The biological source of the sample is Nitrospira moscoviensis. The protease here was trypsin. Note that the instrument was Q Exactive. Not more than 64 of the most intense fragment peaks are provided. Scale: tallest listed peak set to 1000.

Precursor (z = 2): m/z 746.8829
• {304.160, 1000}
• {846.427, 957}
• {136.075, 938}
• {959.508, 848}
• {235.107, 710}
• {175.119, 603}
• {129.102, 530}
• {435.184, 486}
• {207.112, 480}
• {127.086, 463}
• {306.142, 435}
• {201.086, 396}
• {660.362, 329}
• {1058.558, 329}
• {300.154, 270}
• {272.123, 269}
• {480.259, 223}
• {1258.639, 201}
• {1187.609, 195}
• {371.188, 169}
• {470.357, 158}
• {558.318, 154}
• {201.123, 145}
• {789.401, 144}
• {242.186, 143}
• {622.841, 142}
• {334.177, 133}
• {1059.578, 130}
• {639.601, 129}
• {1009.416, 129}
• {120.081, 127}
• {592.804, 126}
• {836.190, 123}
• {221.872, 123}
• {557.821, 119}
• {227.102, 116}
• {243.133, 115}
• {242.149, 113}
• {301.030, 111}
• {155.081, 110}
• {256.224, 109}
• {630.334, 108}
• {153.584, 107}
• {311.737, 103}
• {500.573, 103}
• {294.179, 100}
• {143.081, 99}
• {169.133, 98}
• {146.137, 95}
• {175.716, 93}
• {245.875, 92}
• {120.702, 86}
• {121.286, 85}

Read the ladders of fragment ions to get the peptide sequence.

Precursor record: m/z 746.8829 | charge 2+ | neutral mass 1491.751 Da.

Start at 19.018 (water plus a proton) and follow the y series from the C-terminus:
y1 175.119: +156.101 = R
y2 304.160: +129.041 = E
y 660.362: +356.202 = an unresolved gap
y 789.401: +129.039 = E
y 846.427: +57.026 = G
y 959.508: +113.081 = L/I
y 1187.609: +228.101 = a mass that would fit D + L/I, or E + V, or M + P, or N + N
y 1258.639: +71.030 = A
Subtracting the last y ion from MH+: 234.12 = a mass that would fit A + Y, or F + S, or H + P

b ladder as read from the N-terminus, with a proton (1.007) as the base:
b2 235.107: +234.100 = a mass that would fit A + Y, or F + S, or H + P
b3 306.142: +71.035 = A
b4 435.184: +129.042 = E

Given the precursor mass, the b ion at 435.184 and the y ion at 959.508 break bonds that are 99.07 apart: V

Reading, N- to C-terminus: (234.100 Da)AEVLGE(356.202 Da)ER (unresolved stretches are given as masses). L stands for leucine or isoleucine, which have the same mass.

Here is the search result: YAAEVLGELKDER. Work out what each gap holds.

- YA: calculated 234.100, observed 234.100
- LKD: calculated 356.206, observed 356.202
Whole peptide: calculated 1491.757 Da, measured 1491.751.

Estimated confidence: 99%
Assigned peaks: 304.160 y2, 846.427 y7, 136.075 Imm-Y, 959.508 y8, 235.107 b2, 175.119 y1, 435.184 b4, 207.112 a2, 306.142 b3, 201.086 int AE, 660.362 y5, 300.154 int AEV, 272.123 int AAE, 480.259 y8^2, 1258.639 y11, 1187.609 y10, 371.188 int AAEV, 789.401 y6, 242.186 int LK, 243.133 int EL, 143.081 int AA